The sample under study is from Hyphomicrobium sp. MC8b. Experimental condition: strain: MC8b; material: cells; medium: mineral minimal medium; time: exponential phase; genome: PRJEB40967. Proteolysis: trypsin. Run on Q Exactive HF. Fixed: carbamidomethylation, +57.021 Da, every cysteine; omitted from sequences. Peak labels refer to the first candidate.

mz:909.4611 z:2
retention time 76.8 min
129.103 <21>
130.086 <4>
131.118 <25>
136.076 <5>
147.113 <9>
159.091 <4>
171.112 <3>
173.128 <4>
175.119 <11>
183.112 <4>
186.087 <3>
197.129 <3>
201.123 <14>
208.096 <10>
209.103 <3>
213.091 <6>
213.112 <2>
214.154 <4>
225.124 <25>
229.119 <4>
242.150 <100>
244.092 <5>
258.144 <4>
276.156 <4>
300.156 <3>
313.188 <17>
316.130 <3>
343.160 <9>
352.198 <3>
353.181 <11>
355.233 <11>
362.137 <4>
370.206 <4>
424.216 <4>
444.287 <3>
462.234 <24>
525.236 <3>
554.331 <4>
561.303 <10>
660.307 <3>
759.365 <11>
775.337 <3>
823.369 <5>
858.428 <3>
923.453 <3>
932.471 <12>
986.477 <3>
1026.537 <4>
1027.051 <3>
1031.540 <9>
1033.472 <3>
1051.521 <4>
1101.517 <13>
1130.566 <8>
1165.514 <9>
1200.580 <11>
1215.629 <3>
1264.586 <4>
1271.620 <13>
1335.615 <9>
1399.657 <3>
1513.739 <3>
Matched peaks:
147.113	y1 +K
276.156	y2 +E
462.234	y3 +W
561.303	y4 +V
823.369	y6 +M[+15.9949]D
1165.514	y9 +DQV
1264.586	y10 +V
1335.615	y11 +A
242.150	b2 +LQ
355.233	b3 +L
554.331	b5 +QA
129.103	y1-H2O
130.086	y1-NH3
258.144	y2-H2O
759.365	y6-CH4SO
1033.472	y8-NH3
1101.517	y9-CH4SO
1200.580	y10-CH4SO
1271.620	y11-CH4SO
225.124	b2-NH3
214.154	a2
171.112	internal AV
244.092	internal DQ
313.188	internal LQA
316.130	internal WE
343.160	internal VDQ
362.137	internal VM[+15.9949]D
370.206	internal QLQ
159.091	immonium W
Best hit: LQLQAVDQVM[+15.9949]DVWEK
Match probability: 99%
Other candidates: none
Mods: oxidation on M10 | Elemental formula: C80H128N20O26S | Monoisotopic mass: 1816.9029 Da | Mass error: +2.6 ppm | Share of listed intensity explained: 65% | Bonds covered: 10 of 14 | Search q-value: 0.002 | Residues whose order the peaks leave open: L1-Q2, D7-V9, M10-D11